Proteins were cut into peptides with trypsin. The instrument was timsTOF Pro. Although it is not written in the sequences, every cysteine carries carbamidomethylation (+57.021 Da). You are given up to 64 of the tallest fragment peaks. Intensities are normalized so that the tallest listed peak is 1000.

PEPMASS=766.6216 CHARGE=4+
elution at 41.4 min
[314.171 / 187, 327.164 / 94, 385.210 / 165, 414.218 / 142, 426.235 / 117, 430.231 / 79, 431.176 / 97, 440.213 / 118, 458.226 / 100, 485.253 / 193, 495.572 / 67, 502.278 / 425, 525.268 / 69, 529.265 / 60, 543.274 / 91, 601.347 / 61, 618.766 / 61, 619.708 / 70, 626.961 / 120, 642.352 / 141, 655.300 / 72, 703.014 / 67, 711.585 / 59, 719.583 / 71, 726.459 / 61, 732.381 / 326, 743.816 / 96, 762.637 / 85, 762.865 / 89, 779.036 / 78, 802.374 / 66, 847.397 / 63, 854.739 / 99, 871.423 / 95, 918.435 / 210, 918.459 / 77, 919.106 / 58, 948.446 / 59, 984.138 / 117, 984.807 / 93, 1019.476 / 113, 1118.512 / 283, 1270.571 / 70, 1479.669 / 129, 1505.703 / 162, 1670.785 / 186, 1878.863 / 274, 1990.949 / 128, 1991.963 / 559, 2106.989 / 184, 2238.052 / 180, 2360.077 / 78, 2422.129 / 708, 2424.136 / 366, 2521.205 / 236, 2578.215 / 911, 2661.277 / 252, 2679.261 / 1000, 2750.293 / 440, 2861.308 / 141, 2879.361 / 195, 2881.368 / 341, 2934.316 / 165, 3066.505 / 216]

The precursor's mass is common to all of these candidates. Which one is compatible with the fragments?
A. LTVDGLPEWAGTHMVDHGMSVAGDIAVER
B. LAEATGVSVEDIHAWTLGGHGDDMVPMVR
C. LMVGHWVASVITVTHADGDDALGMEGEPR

The answer is LAEATGVSVEDIHAWTLGGHGDDMVPMVR, option B.

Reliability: 0.99
Labelled peaks: 502.278 y4; 601.347 y5; 732.381 y6; 1019.476 y9; 1270.571 y12; 495.572 y14^3; 1670.785 y15; 871.423 y16^2; 1878.863 y17; 626.961 y17^3; 1991.963 y18; 2106.989 y19; 1118.512 y20^2; 779.036 y21^3; 2422.129 y22; 2521.205 y23; 2578.215 y24; 2679.261 y25; 2750.293 y26; 2879.361 y27; 984.138 y28^3; 314.171 b3; 385.210 b4; 543.274 b6; 642.352 b7; 854.739 b25^3; 485.253 y4-NH3; 2661.277 y25-H2O; 2861.308 y27-H2O; 525.268 b6-H2O; 431.176 internal SVED